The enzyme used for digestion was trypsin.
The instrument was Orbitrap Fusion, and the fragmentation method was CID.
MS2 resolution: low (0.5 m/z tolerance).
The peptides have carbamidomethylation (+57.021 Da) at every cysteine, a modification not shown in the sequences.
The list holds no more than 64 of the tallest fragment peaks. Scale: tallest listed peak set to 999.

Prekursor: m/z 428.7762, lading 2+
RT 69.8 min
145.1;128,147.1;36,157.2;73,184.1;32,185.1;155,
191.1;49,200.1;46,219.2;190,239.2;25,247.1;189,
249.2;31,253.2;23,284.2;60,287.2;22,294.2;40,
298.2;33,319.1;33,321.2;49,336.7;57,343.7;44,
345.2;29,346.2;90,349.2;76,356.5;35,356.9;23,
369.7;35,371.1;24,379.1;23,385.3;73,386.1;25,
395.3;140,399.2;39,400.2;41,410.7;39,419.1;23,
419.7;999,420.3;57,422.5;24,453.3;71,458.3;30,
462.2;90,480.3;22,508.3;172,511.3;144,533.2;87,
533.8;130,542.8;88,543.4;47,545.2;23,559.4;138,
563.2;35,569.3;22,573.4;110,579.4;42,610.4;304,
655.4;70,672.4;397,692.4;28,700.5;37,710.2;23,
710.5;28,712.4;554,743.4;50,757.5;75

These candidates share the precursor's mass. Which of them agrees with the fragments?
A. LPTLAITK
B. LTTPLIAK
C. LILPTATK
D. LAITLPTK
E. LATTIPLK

Choose D, LAITLPTK. b and y ions matched to peaks: 4 for A, 3 for B, 5 for C, 11 for D and 7 for E.

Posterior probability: 99%
Explained peaks:
ion	m/z
y1	147.1
y3	345.2
y4	458.3
y5	559.4
y6	672.4
y7	743.4
b2	185.1
b3	298.2
b4	399.2
b7	710.5
y6-NH3	655.4
b7-H2O	692.4
a2	157.2
precursor-H2O 2+	419.7